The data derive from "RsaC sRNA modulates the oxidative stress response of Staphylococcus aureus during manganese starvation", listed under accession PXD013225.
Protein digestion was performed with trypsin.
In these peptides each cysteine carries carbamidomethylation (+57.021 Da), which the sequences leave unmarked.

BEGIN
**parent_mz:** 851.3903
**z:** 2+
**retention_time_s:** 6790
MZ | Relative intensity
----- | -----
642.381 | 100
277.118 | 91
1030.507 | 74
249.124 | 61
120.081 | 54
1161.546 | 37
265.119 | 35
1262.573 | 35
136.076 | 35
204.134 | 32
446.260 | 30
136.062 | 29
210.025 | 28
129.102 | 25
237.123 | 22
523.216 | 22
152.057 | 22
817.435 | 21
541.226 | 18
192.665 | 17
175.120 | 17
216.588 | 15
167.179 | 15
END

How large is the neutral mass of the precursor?
1700.766 Da, obtained as 2 × (m/z − 1.00728).

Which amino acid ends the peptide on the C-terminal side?
The residue is lysine (K).

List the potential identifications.
FEYTMN(deam)GTDPVELGK
Confidence: fairly high, 90%

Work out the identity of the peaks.
120.081	F immonium
129.102	y1-H2O
136.076	Y immonium
204.134	y2
237.123	internal YT-CO
249.124	a2
265.119	internal YT
277.118	b2
446.260	y4
523.216	b4-H2O
541.226	b4
642.381	y6
1030.507	y10
1161.546	y11